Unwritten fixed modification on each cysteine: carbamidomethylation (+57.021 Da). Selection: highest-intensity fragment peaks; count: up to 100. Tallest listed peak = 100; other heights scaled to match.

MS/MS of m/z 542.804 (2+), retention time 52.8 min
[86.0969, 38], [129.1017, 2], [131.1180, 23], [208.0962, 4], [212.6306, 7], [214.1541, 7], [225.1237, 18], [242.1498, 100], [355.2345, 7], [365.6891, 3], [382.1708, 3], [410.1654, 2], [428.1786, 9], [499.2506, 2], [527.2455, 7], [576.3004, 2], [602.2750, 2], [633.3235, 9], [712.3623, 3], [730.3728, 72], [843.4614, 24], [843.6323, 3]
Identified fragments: [(576.3004, "y6"), (633.3235, "y7 +G"), (730.3728, "y8 +P"), (365.6891, "y8²⁺"), (843.4614, "y9 +L"), (242.1498, "b2 +LQ"), (355.2345, "b3 +L"), (129.1017, "y1-H2O"), (712.3623, "y8-H2O"), (225.1237, "b2-NH3"), (214.1541, "a2"), (428.1786, "int. PGSGE"), (527.2455, "int. PGSGEV"), (86.0969, "imm. L/I")]
Top candidate: LQLPGSGEVGK (probable)
Modifications: none
Matched intensity: 86%
Cleavages seen: 4 of 10
Protein match: Molecular chaperone DnaJ (dnaJ, A0ACD4BAN5)

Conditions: This sample is of Microbacterium sp. origin. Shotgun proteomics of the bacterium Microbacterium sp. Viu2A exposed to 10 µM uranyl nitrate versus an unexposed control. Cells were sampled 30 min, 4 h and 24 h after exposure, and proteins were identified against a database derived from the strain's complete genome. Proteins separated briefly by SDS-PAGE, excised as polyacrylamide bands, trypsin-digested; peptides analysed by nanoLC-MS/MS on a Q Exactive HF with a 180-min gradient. Experimental condition: strain: Viu2A. Peptides were generated by digestion with trypsin. Instrument = Q Exactive HF.